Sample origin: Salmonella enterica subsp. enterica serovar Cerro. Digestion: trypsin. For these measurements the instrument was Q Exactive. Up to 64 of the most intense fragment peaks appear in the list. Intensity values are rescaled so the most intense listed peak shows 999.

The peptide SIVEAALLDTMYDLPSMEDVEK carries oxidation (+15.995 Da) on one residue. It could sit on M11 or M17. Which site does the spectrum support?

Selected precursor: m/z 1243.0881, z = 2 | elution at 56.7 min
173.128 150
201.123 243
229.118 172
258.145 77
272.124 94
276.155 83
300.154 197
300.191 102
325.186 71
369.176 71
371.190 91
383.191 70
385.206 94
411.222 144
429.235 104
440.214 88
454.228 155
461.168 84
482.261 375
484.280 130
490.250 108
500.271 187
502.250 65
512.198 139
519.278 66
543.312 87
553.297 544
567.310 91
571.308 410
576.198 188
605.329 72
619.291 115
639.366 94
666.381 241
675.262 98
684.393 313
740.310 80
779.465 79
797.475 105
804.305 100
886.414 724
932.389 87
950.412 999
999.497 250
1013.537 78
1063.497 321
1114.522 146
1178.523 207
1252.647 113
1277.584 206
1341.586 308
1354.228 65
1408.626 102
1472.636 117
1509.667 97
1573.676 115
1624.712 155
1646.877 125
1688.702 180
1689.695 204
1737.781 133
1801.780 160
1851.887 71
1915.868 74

The modified residue is M17: SIVEAALLDTMYDLPSM[Oxidation]EDVEK. y8 at 950.412, y9 at 1063.497 and y11 at 1341.586 will fit M17 but will not fit M11.

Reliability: secure, 99%
Explained peaks: y8 = 950.412; y8-CH4SO = 886.414; b6-H2O = 553.297; b6 = 571.308; b5-H2O = 482.261; y9 = 1063.497; b7 = 684.393; y11 = 1341.586; y9-CH4SO = 999.497; b2 = 201.123; b7-H2O = 666.381; y10 = 1178.523; y11-CH4SO = 1277.584; y14 iso1 = 1689.695; int VEA = 300.154; int PSM[Oxidation]ED = 576.198; b5 = 500.271; y14 = 1688.702; int VE = 229.118; y15 = 1801.780; y14-CH4SO = 1624.712; a2 = 173.128; y10-CH4SO = 1114.522; b4-H2O = 411.222; y15-CH4SO = 1737.781; y12 = 1472.636; y13 = 1573.676; y5 = 619.291; y4 = 490.250; b8 = 797.475; b4 = 429.235; b3 = 300.191; y12-CH4SO = 1408.626; int PSM[Oxidation]EDV = 675.262; y13-CH4SO = 1509.667; int EAA = 272.124; int EAAL = 385.206; int VEAA = 371.190; a6 = 543.312; int PSM[Oxidation]E = 461.168; y2 = 276.155; b8-H2O = 779.465; y2-H2O = 258.145